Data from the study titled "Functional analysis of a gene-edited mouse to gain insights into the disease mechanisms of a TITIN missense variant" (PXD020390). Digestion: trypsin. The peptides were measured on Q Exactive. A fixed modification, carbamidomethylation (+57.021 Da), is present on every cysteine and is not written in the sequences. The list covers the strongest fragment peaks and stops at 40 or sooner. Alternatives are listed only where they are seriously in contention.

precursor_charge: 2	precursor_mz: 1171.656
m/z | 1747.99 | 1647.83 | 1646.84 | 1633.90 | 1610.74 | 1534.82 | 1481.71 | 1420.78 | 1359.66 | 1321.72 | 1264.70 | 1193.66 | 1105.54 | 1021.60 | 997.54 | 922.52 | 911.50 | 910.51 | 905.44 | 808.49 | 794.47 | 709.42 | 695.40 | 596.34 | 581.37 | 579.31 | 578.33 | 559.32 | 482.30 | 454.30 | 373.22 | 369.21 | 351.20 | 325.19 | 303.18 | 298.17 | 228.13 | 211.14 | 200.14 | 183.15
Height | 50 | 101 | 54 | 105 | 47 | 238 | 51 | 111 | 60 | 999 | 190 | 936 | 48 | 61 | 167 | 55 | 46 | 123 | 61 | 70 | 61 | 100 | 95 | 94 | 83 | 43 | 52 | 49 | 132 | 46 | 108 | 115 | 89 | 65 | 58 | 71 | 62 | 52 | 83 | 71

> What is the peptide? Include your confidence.
NLPISALVNVGAPVSPAQAGLPTR [90%]

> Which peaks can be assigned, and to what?
y_14 (1321.72), y_12 (1193.66), y_16 (1534.82), y_13 (1264.70), y_10 (997.54), int PISAL (482.30), y_9 (910.51), int PISA (369.21), y_15 (1420.78), y_3 (373.22), y_17 (1633.90), b_7 (709.42), b_6 (596.34), a_2 (200.14), int PISALV (581.37), int PIS (298.17), int LP-CO (183.15), b_8 (808.49), b_3 (325.19), b_2 (228.13), b_10 (1021.60), b_9 (922.52), b_6-H2O (578.33), int LP (211.14), b_6-NH3 (579.31)